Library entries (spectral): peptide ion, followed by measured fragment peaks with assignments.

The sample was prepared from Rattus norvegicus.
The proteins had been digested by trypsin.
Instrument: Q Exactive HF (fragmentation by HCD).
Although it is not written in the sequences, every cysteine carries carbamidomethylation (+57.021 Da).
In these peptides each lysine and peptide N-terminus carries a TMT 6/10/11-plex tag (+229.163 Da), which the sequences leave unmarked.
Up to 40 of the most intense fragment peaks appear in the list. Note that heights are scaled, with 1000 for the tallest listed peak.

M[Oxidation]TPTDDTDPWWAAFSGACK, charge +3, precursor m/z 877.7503
x=116.071 y=78
x=120.081 y=129 = immonium F
x=159.092 y=1000 = immonium W
x=230.171 y=270 = tag ion
x=256.145 y=325 = int(PW-CO)
x=258.124 y=111 = int(WA)
x=284.139 y=343 = int(PW)
x=329.161 y=91 = int(WAA)
x=376.276 y=501 = y1+
x=389.131 y=92
x=470.221 y=96 = int(PWW)
x=473.329 y=187
x=475.345 y=167
x=478.254 y=124 = b2+
x=536.307 y=464 = y2+
x=539.332 y=105
x=552.740 y=101
x=607.345 y=257 = y3+
x=610.272 y=331
x=664.367 y=768 = y4+
x=702.394 y=99
x=703.301 y=110
x=731.821 y=78
x=751.399 y=753 = y5+
x=791.381 y=106 = b5+
x=796.351 y=132
x=831.869 y=100
x=845.473 y=129
x=885.569 y=104
x=898.467 y=527 = y6+
x=958.555 y=109
x=969.504 y=415 = y7+
x=1007.453 y=94 = b7+
x=1040.542 y=349 = y8+
x=1058.487 y=217 = b8-CH4SO+
x=1069.549 y=99
x=1104.465 y=97 = b8-H2O+
x=1122.484 y=921 = b8+
x=1226.620 y=91 = y9+
x=1405.618 y=360 = b10+
Estimated probability: 0.99

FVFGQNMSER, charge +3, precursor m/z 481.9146
x=101.072 y=98 = immonium Q
x=102.056 y=197 = immonium E
x=104.053 y=84 = immonium M
x=110.072 y=916
x=120.081 y=1000 = immonium F
x=136.076 y=357
x=158.093 y=82 = y1-NH3+
x=175.119 y=491 = y1+
x=186.088 y=72 = int(GQ)
x=230.171 y=340 = tag ion
x=257.164 y=73
x=305.196 y=214
x=329.237 y=87
x=343.255 y=182
x=373.256 y=308
x=376.276 y=281
x=377.238 y=389 = b1+
x=391.193 y=322 = y3+
x=428.310 y=262
x=448.314 y=106 = a2+
x=472.326 y=423
x=475.294 y=83
x=476.308 y=793 = b2+
x=485.782 y=146
x=522.235 y=201 = y4+
x=564.297 y=88
x=585.339 y=82
x=591.372 y=447
x=609.386 y=229
x=619.252 y=95 = y5-NH3+
x=623.378 y=303 = b3+
x=636.279 y=312 = y5+
x=680.399 y=184 = b4+
x=684.377 y=107
x=697.425 y=74
x=704.457 y=203
x=738.426 y=132
x=804.336 y=115 = y7-NH3+
x=808.455 y=95 = b5+
x=833.498 y=368
Estimated probability: 0.99

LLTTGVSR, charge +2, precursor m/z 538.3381
x=101.072 y=150
x=110.072 y=520
x=112.087 y=102 = immonium R-NH3
x=120.081 y=115
x=136.076 y=431
x=158.093 y=169 = y1-NH3+
x=159.092 y=117
x=173.092 y=140
x=175.119 y=552 = y1+
x=216.653 y=310
x=230.171 y=1000 = tag ion
x=245.125 y=197 = y2-NH3+
x=248.181 y=661
x=270.145 y=217
x=288.203 y=175
x=315.260 y=143 = a1+
x=343.254 y=291 = b1+
x=376.276 y=741
x=416.274 y=103
x=456.338 y=120 = b2+
x=489.361 y=316
x=516.327 y=158
x=529.344 y=303
x=529.838 y=98
x=602.443 y=139
x=613.392 y=105
x=619.304 y=109
x=620.340 y=164 = y6+
x=657.414 y=229
x=700.429 y=113
x=715.458 y=290 = b5+
x=728.432 y=106
x=728.928 y=122
x=729.427 y=160
x=733.421 y=273 = y7+
x=814.525 y=198 = b6+
x=846.501 y=119
x=901.545 y=157
x=917.562 y=180
x=918.546 y=418
Estimated probability: 0.99